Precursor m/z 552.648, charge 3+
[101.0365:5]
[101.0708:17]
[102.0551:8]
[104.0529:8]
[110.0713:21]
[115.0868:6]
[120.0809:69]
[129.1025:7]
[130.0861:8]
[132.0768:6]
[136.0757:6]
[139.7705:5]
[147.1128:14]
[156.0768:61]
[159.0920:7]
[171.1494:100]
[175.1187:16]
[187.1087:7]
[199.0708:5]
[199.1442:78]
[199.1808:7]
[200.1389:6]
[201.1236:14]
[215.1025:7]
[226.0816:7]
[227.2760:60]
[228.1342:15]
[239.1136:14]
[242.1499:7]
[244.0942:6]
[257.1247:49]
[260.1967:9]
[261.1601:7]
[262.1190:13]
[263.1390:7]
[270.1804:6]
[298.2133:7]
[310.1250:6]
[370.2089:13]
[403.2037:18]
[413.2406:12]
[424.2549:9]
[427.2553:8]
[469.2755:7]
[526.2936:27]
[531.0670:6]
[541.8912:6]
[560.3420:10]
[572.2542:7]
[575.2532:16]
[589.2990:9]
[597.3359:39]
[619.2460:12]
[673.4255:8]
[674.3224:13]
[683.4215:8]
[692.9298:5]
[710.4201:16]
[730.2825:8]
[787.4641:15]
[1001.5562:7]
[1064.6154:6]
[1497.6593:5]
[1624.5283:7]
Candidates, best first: {"VVVDIEDVNLNSVLK": "secure, 99%"}
PTMs: none | Chemical formula: C73H126N18O25 | Share of listed intensity explained: 29% | Bond coverage: 9 of 14 | Order taken from the database: I5-E6, D7-V8, N11-V13
Fragment annotation:
[101.0365:5] [?]
[101.0708:17] [?]
[102.0551:8] [immonium E]
[104.0529:8] [?]
[110.0713:21] [?]
[115.0868:6] [?]
[120.0809:69] [?]
[129.1025:7] [y1-H2O]
[130.0861:8] [y1-NH3]
[132.0768:6] [?]
[136.0757:6] [?]
[139.7705:5] [?]
[147.1128:14] [y1]
[156.0768:61] [?]
[159.0920:7] [?]
[171.1494:100] [a2]
[175.1187:16] [?]
[187.1087:7] [?]
[199.0708:5] [?]
[199.1442:78] [b2]
[199.1808:7] [?]
[200.1389:6] [?]
[201.1236:14] [?]
[215.1025:7] [?]
[226.0816:7] [?]
[227.2760:60] [?]
[228.1342:15] [?]
[239.1136:14] [?]
[242.1499:7] [?]
[244.0942:6] [?]
[257.1247:49] [?]
[260.1967:9] [y2]
[261.1601:7] [?]
[262.1190:13] [?]
[263.1390:7] [?]
[270.1804:6] [?]
[298.2133:7] [b3]
[310.1250:6] [?]
[370.2089:13] [?]
[403.2037:18] [?]
[413.2406:12] [b4]
[424.2549:9] [?]
[427.2553:8] [int VVDI]
[469.2755:7] [?]
[526.2936:27] [?]
[531.0670:6] [?]
[541.8912:6] [?]
[560.3420:10] [y5]
[572.2542:7] [?]
[575.2532:16] [?]
[589.2990:9] [?]
[597.3359:39] [?]
[619.2460:12] [?]
[673.4255:8] [y6]
[674.3224:13] [?]
[683.4215:8] [?]
[692.9298:5] [?]
[710.4201:16] [?]
[730.2825:8] [?]
[787.4641:15] [y7]
[1001.5562:7] [y9]
[1064.6154:6] [?]
[1497.6593:5] [?]
[1624.5283:7] [?]

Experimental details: Enzymatic digestion was performed using trypsin. The peptide ions were fragmented by HCD.